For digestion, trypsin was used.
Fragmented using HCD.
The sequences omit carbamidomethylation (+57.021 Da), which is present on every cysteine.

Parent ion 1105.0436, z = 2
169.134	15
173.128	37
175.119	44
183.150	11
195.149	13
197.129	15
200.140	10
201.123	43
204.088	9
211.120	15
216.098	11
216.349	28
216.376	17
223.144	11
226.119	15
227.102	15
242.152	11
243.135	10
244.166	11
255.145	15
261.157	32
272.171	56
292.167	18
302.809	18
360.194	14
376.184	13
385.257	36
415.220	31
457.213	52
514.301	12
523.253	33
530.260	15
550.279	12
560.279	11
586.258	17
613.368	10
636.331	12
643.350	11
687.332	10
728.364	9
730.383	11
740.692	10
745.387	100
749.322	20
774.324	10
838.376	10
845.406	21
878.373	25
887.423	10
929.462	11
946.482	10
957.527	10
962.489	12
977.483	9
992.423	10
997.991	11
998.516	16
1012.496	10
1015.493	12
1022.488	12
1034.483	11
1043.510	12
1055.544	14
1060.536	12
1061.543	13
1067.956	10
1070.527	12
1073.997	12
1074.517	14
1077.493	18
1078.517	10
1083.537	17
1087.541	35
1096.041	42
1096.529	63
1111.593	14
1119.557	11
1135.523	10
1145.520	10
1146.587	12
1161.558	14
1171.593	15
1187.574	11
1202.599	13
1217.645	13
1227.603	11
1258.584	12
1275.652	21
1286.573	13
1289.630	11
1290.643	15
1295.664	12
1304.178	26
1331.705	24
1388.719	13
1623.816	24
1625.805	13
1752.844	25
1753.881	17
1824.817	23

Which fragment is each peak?
* 175.119 = y1 +R
* 272.171 = y2 +P
* 385.257 = y3 +I
* 514.301 = y4 +E
* 613.368 = y5 +V
* 957.527 = y8 +NMV
* 1331.705 = y11 +NLF
* 1623.816 = y13 +YE
* 1752.844 = y14 +E
* 457.213 = b4
* 586.258 = b5 +E
* 749.322 = b6 +Y
* 878.373 = b7 +E
* 992.423 = b8 +N
* 1824.817 = b15
* 255.145 = y2-NH3
* 1087.541 = y9-NH3
* 1060.536 = y17-H2O++
* 211.120 = b2-NH3
* 1096.041 = prec-H2O++
* 1096.529 = prec-NH3++

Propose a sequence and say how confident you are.
ARNDEYENLFNMVVEIPR (prob. 99%)

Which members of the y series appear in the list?
y1, y2, y3, y4, y5, y8, y11, y13 and y14.

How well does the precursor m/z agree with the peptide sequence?
Against the calculated m/z of 1105.0390, the error is +4.2 ppm.

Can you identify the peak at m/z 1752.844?
Peak m/z 1752.844 -> y14: the last 14 residues (EYENLFNMVVEIPR), charge 1+.